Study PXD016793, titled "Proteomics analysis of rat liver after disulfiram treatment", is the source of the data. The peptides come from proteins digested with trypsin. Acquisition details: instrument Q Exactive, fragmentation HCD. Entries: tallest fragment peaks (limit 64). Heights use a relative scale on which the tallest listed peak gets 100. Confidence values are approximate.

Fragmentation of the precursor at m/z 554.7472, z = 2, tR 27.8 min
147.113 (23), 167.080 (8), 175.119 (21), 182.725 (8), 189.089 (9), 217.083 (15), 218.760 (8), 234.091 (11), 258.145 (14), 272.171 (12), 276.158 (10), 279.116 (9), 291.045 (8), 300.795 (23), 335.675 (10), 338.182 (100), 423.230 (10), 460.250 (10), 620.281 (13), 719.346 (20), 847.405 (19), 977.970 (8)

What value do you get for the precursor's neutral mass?
Evaluating 2 × (m/z − 1.00728) gives 1107.480 Da.

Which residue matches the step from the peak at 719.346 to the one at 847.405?
The spacing of 128.059 matches glutamine (Q), whose residue mass is 128.059.

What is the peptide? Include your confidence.
C[Carbamidomethyl]TQVC[Carbamidomethyl]STPR
How sure: 0.99
Next best: none close

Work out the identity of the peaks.
175.119  y1 +R
272.171  y2 +P
460.250  y4 +ST
620.281  y5 +C[Carbamidomethyl]
719.346  y6 +V
847.405  y7 +Q
234.091  a2